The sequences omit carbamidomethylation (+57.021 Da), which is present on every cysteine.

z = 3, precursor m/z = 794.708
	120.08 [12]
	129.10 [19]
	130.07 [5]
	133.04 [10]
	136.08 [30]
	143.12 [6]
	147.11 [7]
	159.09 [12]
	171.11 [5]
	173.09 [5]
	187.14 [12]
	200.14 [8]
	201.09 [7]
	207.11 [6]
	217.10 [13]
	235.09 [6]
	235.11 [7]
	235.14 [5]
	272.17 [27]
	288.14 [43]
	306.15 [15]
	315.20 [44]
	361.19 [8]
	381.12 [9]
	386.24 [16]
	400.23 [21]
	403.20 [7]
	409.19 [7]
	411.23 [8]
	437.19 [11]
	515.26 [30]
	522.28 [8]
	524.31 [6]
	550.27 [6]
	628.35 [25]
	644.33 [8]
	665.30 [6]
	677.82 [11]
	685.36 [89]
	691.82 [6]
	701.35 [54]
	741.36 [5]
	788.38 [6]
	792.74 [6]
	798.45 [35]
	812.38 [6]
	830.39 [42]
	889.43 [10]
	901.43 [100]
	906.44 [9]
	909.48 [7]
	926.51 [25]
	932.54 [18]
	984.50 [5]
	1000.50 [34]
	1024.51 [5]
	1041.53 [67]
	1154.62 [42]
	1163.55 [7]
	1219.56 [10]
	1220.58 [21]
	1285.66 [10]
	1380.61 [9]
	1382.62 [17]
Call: AKEWICTICGYVAEGEEAPAK
ID confidence: confident
Other contenders: n/a
Monoisotopic mass: 2381.1032 Da
Intensity explained: 50%
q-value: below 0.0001
Matched peaks: 901.43 [y9], 701.35 [y7], 315.20 [y3], 830.39 [y8], 1000.50 [y10], 515.26 [b4], 136.08 [immonium Y], 628.35 [b5], 1220.58 [y12], 129.10 [y1-H2O], 1382.62 [b11], 386.24 [y4], 159.09 [immonium W], 1219.56 [b10], 133.04 [immonium C(cam)], 889.43 [b7], 381.12 [CGY internal], 1380.61 [y13], 644.33 [y6], 200.14 [b2], 147.11 [y1], 201.09 [AE internal], 1163.55 [y11], 691.82 [b11^2], 812.38 [y8-H2O], 788.38 [b6], 143.12 [VA-CO internal], 171.11 [VA internal], 984.50 [b8-H2O], 173.09 [AE-CO internal]

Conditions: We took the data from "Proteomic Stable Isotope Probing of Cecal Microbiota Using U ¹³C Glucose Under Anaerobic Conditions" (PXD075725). The sample: organism: mouse cecal microbiota; treatment: 100% U-13C glucose labelling; medium: deoxygenated M9 medium with 0.3 g/L sodium thioglycolate; setting: anaerobic incubation. The proteins were cleaved with trypsin. Fragmentation was carried out by HCD, with Orbitrap Fusion Lumos as the instrument.